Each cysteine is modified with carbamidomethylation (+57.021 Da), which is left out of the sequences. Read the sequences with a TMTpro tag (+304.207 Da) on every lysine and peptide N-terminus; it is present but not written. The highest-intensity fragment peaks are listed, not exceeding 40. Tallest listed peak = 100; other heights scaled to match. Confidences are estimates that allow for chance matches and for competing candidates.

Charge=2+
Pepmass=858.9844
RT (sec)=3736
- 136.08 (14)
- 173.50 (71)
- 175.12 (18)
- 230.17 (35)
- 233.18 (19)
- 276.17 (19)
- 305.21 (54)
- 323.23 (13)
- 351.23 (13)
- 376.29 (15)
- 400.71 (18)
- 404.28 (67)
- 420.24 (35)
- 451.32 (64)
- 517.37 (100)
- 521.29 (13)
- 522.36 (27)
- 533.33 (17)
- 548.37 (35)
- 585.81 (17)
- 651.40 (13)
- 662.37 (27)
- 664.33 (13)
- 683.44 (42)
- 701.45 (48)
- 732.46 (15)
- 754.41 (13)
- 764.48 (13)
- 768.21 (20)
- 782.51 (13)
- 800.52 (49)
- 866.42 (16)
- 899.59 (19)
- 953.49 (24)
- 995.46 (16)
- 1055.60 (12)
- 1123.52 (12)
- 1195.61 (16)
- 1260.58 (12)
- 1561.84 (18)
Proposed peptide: DLEYQLEAK (secure, 99%)
Mods: only the fixed ones | Molecular formula: C65[13C]14H127N13[15N]4O24 | Share of listed intensity explained: 29% | Bonds covered: 7 of 8 | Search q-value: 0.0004 | From protein: Cingulin-like 1 (Cgnl1, A0ABK0LKA5) | Protein positions: 1037-1045 | Taxon: Rattus norvegicus | Precursor neutral mass: 1715.954 Da | Residues the ladder does not order: Y4-Q5
Peak labels: 451.32: y1, 522.36: y2, 651.40: y3, 764.48: y4, 1055.60: y6, 420.24: b1, 533.33: b2, 662.37: b3, 953.49: b5, 1195.61: b7, 136.08: immonium Y, 305.21: whole tag

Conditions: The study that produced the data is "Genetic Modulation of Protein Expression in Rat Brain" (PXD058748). Species sampled: Rattus norvegicus. Sample details: material: whole brain. The peptides result from digestion with trypsin. The instrument in this experiment was Orbitrap Fusion; ions were fragmented by HCD.